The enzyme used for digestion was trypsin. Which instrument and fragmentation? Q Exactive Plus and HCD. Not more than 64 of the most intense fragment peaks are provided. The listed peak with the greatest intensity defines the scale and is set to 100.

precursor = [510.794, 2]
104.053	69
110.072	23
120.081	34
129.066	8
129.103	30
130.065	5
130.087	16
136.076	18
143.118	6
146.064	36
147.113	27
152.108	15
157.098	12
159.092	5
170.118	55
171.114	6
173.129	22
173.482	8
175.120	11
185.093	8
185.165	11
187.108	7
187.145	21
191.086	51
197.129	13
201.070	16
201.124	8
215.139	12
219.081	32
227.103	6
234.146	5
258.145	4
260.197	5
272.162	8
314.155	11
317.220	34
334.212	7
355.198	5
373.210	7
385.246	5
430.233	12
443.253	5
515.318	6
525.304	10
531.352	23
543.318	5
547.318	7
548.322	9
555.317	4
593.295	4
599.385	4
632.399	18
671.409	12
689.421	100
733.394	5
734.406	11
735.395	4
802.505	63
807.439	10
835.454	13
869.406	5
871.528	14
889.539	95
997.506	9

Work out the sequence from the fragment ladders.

Precursor m/z 510.794, charge 2+, neutral mass 1019.573 Da.

The y series is read from the C-terminus and starts from water plus a proton (19.018):
y1 147.113: +128.095 = K
y2 260.197: +113.084 = L/I
y3 317.220: +57.023 = G
y? 531.352: +214.132 = possibly L/I + T (order not shown)
y? 632.399: +101.047 = T
y? 689.421: +57.022 = G
y? 802.505: +113.084 = L/I
y? 889.539: +87.034 = S
The last y ion falls 131.04 short of MH+, which corresponds to M

So far the sequence reads MSLGT[214.132]GLK, with masses in place of the unread parts. L = Leu or Ile.

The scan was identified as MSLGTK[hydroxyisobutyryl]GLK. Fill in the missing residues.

- K[hydroxyisobutyryl]: calculated 214.132, observed 214.132
The peptide's calculated mass is 1019.569 Da.

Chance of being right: 0.90
What each peak is: 689.421 y6; 889.539 y8; 104.053 immonium M; 802.505 y7; 191.086 a2; 317.220 y3; 219.081 b2; 129.103 y1-H2O; 147.113 y1; 531.352 y4; 173.129 SL-CO internal; 632.399 y5; 201.070 b2-H2O; 130.087 y1-NH3; 871.528 y8-H2O; 671.409 y6-H2O; 430.233 GTK[hydroxyisobutyryl]G internal; 314.155 b3-H2O; 201.124 SL internal; 272.162 K[hydroxyisobutyryl]G internal; 373.210 GTK[hydroxyisobutyryl] internal; 171.114 LG internal; 143.118 LG-CO internal; 260.197 y2; 355.198 GTK[hydroxyisobutyryl]-H2O internal; 385.246 K[hydroxyisobutyryl]GL internal; 258.145 SLG internal